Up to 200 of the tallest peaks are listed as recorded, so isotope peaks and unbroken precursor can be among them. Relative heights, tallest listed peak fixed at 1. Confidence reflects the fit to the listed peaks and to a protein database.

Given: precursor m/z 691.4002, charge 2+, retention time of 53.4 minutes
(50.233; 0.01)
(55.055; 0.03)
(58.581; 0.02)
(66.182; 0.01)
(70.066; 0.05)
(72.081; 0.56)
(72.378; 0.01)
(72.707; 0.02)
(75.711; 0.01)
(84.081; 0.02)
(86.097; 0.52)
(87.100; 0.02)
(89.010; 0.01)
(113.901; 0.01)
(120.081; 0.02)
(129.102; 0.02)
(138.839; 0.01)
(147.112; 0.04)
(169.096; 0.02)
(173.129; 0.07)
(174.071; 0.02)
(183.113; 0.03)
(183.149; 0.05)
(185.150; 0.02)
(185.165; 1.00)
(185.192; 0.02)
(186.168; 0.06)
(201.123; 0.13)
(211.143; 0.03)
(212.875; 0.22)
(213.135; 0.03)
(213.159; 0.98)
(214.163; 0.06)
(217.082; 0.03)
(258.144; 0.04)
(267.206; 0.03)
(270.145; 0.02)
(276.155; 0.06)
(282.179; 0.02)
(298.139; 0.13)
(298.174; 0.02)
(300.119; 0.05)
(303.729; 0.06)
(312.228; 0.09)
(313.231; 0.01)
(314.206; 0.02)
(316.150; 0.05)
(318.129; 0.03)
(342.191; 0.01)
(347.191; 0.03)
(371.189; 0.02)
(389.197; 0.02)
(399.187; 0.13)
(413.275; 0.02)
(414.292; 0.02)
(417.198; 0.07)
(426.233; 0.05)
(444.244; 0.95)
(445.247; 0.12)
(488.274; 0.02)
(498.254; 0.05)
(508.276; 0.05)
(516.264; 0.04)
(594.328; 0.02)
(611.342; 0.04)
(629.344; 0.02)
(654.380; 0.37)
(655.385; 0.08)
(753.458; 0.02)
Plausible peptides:
- VIVTDTVPIPAEK (99%)
Formula: C63H108N14O20
Mass error: -0.4 ppm
Backbone bonds with an ion: 9 of 12
Order not shown by the fragments: V1-I2, D5-T6, P8-I9
Ion assignments: y1 +K 147.112, y2 +E 276.155, y3 +A 347.191, y4 +P 444.244, y6 +PI 654.380, b2 +VI 213.159, b3 +V 312.228, b4 +T 413.275, b6 +DT 629.344, y1-H2O 129.102, y2-H2O 258.144, y4-H2O 426.233, b6-H2O 611.342, a2 185.165, int(PA) 169.096, int(VT-CO) 173.129, int(VT-H2O) 183.113, int(PI-CO) 183.149, int(VT) 201.123, int(PI) 211.143, int(TD) 217.082, int(IPA) 282.179, int(PAE) 298.139, int(TVP) 298.174, int(TDT-H2O) 300.119, int(IVT) 314.206, int(VTD) 316.150, int(TDT) 318.129, int(VTDT) 417.198, int(PIPAE) 508.276, Imm-P 70.066, Imm-V 72.081, Imm-K-NH3 84.081, Imm-L/I 86.097, Imm-L/I iso1 87.100, a2 iso1 186.168, b2 iso1 214.163, b3 iso1 313.231, y4 iso1 445.247, y6 iso1 655.385

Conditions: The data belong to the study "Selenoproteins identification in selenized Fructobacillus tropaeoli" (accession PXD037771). The biological material was derived from Fructobacillus tropaeoli. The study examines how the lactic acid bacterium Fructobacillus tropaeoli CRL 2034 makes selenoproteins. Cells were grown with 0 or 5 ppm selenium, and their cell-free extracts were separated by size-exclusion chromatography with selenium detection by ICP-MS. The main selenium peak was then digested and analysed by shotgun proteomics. Recorded for this sample: strain: CRL 2034; material: cell-free extract; medium: MRSf; time: 24 h growth; extract: size-exclusion chromatography selenium peak fraction, trypsin digest. Proteins were proteolysed with trypsin. MS/MS on Q Exactive HF, fragmentation by HCD.